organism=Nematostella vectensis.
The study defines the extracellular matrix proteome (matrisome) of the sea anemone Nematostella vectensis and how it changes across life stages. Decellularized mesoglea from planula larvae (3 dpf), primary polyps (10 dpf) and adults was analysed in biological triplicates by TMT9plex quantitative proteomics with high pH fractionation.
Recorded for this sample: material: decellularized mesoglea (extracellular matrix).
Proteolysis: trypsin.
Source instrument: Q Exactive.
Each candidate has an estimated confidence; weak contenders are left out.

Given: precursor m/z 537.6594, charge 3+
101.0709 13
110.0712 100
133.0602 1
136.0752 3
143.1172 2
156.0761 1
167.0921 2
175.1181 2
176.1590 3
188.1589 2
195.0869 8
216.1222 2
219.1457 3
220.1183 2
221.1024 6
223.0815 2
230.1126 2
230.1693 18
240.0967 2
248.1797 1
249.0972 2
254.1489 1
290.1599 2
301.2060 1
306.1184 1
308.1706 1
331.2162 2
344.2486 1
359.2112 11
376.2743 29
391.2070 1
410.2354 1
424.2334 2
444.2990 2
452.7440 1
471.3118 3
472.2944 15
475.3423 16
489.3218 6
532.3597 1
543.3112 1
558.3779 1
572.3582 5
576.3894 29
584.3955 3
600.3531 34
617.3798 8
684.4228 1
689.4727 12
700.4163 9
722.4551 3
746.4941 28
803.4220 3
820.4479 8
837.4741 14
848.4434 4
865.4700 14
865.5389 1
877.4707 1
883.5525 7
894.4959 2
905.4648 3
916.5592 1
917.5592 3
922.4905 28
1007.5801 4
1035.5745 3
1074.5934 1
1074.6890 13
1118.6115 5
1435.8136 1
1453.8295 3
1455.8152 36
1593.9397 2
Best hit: [TMT6plex]-ELQQHGLTVK[TMT6plex], probability 99%
Explained intensity: 73%; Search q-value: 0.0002; Order not shown by the fragments: none
Marked peaks: imm Q (101.0709), imm H (110.0712), internal-HG-28 (167.0921), internal-HG (195.0869), intact tag (230.1693), internal-HGL (308.1706), a1 (331.2162), b1 (359.2112), y1 (376.2743), b5-18(2+) (424.2334), a2 (444.2990), b6-18(2+) (452.7440), b2 (472.2944), y2 (475.3423), y3-18 (558.3779), a3 (572.3582), y3 (576.3894), b3 (600.3531), y4 (689.4727), y5 (746.4941), a5 (837.4741), b5-17 (848.4434), b5 (865.4700), y6-18 (865.5389), y6 (883.5525), a6 (894.4959), b6-17 (905.4648), b6 (922.4905), a7 (1007.5801), b7 (1035.5745), b8-18 (1118.6115)